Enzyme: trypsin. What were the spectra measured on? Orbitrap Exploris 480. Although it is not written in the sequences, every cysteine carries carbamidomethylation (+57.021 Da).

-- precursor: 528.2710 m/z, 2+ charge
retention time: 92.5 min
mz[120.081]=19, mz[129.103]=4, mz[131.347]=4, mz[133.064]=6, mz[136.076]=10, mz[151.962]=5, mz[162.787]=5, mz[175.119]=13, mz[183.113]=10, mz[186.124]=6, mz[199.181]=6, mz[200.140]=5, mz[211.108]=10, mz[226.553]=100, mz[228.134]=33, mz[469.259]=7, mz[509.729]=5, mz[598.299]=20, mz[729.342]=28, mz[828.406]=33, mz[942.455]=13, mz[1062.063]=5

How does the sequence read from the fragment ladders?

Precursor m/z 528.2710 at 2+ works out to 1054.527 Da neutral mass.

y series, C-terminal end first, starting from the mass of water plus a proton (19.018):
y1 175.119: +156.101 = R
y3 469.259: +294.140 = possibly F + F
y4 598.299: +129.040 = E
y5 729.342: +131.043 = M
y6 828.406: +99.064 = V
y7 942.455: +114.049 = N
Whole peptide (MH+) minus the last y ion: 113.08 = L/I

From these steps alone: LNVME[gap 294.140]R. L is written for L/I.

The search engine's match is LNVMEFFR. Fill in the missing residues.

294.140 Da is FF, whose residues add up to 294.137.
Peptide mass: 1054.527 Da (calculated).

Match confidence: high
Marked peaks: 120.081 = imm(F), 175.119 = y(1), 200.140 = a(2), 211.108 = b(2)-NH3, 228.134 = b(2), 469.259 = y(3), 598.299 = y(4), 729.342 = y(5), 828.406 = y(6), 942.455 = y(7)